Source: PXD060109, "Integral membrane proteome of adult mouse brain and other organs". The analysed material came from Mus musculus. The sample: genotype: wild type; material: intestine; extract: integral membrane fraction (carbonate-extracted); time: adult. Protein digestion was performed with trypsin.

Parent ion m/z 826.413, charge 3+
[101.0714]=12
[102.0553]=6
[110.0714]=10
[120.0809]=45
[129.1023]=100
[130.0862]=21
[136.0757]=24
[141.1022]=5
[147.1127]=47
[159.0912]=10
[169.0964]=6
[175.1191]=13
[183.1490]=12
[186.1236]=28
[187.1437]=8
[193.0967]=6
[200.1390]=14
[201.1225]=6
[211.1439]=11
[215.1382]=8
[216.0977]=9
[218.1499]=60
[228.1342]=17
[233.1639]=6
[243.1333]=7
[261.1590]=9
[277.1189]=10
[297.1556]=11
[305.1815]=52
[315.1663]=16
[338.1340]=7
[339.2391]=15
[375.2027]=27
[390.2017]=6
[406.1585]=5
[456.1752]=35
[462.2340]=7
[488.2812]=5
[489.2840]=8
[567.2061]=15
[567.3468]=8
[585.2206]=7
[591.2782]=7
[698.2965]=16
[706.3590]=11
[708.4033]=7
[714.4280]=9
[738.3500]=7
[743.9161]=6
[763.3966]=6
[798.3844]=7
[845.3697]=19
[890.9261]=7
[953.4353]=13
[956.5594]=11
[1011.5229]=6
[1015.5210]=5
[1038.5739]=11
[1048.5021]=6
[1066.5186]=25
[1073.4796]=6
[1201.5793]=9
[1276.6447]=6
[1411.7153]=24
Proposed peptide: GKEFEFSQLPLKVEFLEC(triox)SAK (90%)
Formula: C112H173N25O36S
Theoretical neutral mass: 2476.2196 Da
Share of listed intensity explained: 78%
Bond coverage: 16 of 20
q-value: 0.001
Organism: Mus musculus
Precursor neutral mass: 2476.217 Da
Order taken from the database: G1-K2, S7-Q8, P10-L11, V13-E14
Annotated peaks:
mz,ion
129.10,y1-H2O+
218.15,y2+
305.18,y3+
147.11,y1+
120.08,immonium F
456.18,y4+
186.12,b2+
1066.52,b9+
1411.72,y12+
130.09,y1-NH3+
845.37,y7+
315.17,b3+
698.30,y6+
339.24,int(PLK)
567.21,y5-H2O+
200.14,y2-H2O+
953.44,b8+
101.07,immonium Q
183.15,int(LP-CO)
297.16,b3-H2O+
706.36,y12++
211.14,int(LP)
277.12,int(EF)
1201.58,y10+
216.10,int(SQ)
261.16,int(FL)
567.35,int(PLKVE)
215.14,int(LE-CO)
738.35,b6+
585.22,y5+
243.13,int(LE)
591.28,b5+
462.23,b4+
201.12,y2-NH3+
1276.64,b11+
233.16,int(FL-CO)
1011.52,b17++
169.10,b2-NH3+
102.06,immonium E
390.20,int(EFL)
1048.50,b9-H2O+
1073.48,y9+
406.16,int(EFE)